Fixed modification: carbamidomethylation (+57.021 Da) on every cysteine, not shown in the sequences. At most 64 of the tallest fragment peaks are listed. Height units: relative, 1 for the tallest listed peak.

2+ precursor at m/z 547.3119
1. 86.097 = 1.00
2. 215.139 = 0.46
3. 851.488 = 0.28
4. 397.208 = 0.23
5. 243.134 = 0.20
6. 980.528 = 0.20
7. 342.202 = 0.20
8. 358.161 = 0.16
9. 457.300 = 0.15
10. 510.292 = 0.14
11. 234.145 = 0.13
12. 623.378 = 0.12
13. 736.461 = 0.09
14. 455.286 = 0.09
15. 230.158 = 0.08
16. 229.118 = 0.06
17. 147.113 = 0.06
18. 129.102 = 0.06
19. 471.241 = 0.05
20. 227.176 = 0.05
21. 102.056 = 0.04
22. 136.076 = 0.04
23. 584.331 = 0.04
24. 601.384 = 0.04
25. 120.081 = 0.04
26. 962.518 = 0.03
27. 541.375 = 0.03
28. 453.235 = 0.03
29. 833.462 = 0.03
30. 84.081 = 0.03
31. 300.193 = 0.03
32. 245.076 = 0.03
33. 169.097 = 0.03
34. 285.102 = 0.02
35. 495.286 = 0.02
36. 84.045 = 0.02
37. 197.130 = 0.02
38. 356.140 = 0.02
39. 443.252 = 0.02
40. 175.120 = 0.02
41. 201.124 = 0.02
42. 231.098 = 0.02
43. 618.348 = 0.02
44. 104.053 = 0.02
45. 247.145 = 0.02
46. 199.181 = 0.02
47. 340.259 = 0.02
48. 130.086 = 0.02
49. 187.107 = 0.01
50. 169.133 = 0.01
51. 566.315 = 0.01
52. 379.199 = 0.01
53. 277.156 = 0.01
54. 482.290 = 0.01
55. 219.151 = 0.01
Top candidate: IEDLLLYSK
Match confidence: very strong
Molecular formula: C51H84N10O16
Calculated monoisotopic mass: 1092.6067 Da
Mass error: +2.3 ppm
Bond coverage: 8 of 8
Source protein: C3H1-type domain-containing protein (SMACR_07226, A0A8S8ZRD7)
Protein's organism: Sordaria macrospora
Neutral mass: 1092.609 Da
Annotated peaks:
1. 86.097 = 1.00 (L/I immonium)
2. 215.139 = 0.46 (a2)
3. 851.488 = 0.28 (y7)
4. 397.208 = 0.23 (y3)
5. 243.134 = 0.20 (b2)
6. 980.528 = 0.20 (y8)
7. 342.202 = 0.20 (int. DLL)
8. 358.161 = 0.16 (b3)
9. 457.300 = 0.15 (unknown)
10. 510.292 = 0.14 (y4)
11. 234.145 = 0.13 (y2)
12. 623.378 = 0.12 (y5)
13. 736.461 = 0.09 (y6)
14. 455.286 = 0.09 (int. DLLL)
15. 230.158 = 0.08 (unknown)
16. 229.118 = 0.06 (int. DL)
17. 147.113 = 0.06 (y1)
18. 129.102 = 0.06 (y1-H2O)
19. 471.241 = 0.05 (b4)
20. 227.176 = 0.05 (int. LL)
21. 102.056 = 0.04 (E immonium)
22. 136.076 = 0.04 (Y immonium)
23. 584.331 = 0.04 (b5)
24. 601.384 = 0.04 (unknown)
25. 120.081 = 0.04 (unknown)
26. 962.518 = 0.03 (y8-H2O)
27. 541.375 = 0.03 (unknown)
28. 453.235 = 0.03 (b4-H2O)
29. 833.462 = 0.03 (unknown)
30. 84.081 = 0.03 (K-NH3 immonium)
31. 300.193 = 0.03 (unknown)
32. 245.076 = 0.03 (int. ED)
33. 169.097 = 0.03 (unknown)
34. 285.102 = 0.02 (unknown)
35. 495.286 = 0.02 (unknown)
36. 84.045 = 0.02 (E-H2O immonium)
37. 197.130 = 0.02 (unknown)
38. 356.140 = 0.02 (unknown)
39. 443.252 = 0.02 (a4)
40. 175.120 = 0.02 (unknown)
41. 201.124 = 0.02 (int. DL-CO)
42. 231.098 = 0.02 (unknown)
43. 618.348 = 0.02 (unknown)
44. 104.053 = 0.02 (unknown)
45. 247.145 = 0.02 (unknown)
46. 199.181 = 0.02 (int. LL-CO)
47. 340.259 = 0.02 (int. LLL)
48. 130.086 = 0.02 (y1-NH3)
49. 187.107 = 0.01 (unknown)
50. 169.133 = 0.01 (unknown)
51. 566.315 = 0.01 (b5-H2O)
52. 379.199 = 0.01 (y3-H2O)
53. 277.156 = 0.01 (int. LY)
54. 482.290 = 0.01 (unknown)
55. 219.151 = 0.01 (unknown)

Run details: This sample is of Sordaria macrospora origin. Experimental condition: strain: R19027 (wild type); genotype: wild type; genome: PRJNA391581; material: mycelium; time: 7 days; medium: BMM liquid medium; method: trypsin digestion, pH 8. Proteolysis: trypsin.